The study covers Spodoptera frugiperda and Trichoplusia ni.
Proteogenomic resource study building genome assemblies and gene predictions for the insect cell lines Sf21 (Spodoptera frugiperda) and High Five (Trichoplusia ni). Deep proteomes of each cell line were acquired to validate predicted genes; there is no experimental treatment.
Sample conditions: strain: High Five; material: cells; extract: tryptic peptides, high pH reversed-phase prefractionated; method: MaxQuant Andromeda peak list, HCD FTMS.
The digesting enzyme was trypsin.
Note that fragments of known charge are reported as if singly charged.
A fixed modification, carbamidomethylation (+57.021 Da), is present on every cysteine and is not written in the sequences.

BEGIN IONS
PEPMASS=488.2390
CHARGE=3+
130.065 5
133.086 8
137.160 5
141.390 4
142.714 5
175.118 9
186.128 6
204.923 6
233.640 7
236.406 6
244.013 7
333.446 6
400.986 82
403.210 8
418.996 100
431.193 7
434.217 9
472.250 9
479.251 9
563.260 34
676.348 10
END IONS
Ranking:
#1 IEGMINELEQMR, probability 90%
Modified residues: none; Formula: C60H103N17O21S2; Cleavages seen: 5 of 11; Protein match: U3 small nucleolar RNA-associated protein 6 homolog (LOC113497239, A0A7E5VWM0); Neutral mass: 1461.695 Da; Residues the ladder does not order: I1-M4, I5-E7, Q10-M11
Labelled peaks: 175.118 is y1 | 434.217 is y3 | 563.260 is y4 | 676.348 is y5 | 431.193 is b4